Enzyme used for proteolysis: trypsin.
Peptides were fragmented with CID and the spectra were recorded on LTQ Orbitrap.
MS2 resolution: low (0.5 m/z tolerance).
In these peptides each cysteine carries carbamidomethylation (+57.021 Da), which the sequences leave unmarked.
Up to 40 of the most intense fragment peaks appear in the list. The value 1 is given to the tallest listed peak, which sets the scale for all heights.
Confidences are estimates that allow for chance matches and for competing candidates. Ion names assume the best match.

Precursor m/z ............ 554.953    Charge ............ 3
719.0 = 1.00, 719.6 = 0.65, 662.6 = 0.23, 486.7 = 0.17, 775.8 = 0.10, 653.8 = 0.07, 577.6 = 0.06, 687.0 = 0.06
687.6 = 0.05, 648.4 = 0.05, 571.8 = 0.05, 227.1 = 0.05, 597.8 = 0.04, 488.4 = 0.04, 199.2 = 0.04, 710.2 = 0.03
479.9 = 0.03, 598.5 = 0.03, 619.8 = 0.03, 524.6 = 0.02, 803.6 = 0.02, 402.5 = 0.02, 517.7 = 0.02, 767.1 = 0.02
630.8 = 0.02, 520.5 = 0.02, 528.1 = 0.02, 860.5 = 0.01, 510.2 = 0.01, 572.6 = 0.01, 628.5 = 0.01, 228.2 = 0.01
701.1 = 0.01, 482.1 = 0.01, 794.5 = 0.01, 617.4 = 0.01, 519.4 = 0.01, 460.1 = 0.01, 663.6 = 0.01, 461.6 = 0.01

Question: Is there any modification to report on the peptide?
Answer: Yes. Modification(s): oxidation on M5.

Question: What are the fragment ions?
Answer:
a2 199.2
b2 227.1
y7^2 402.5
y5 488.4
y9^2 524.6
y10^2 597.8
y11^2 662.6
y12^2 719.0
y13^2 775.8
y7 803.6

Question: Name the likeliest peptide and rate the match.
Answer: LLIEM[+15.9949]EDWEGGKVK 0.99

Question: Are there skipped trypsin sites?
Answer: Missed sites: 1, after K12.

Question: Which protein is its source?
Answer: Fibrinogen beta chain (A0A8D0Z5X4, Sus scrofa), residues 344 to 357 (other genes whose proteins hold it: 8).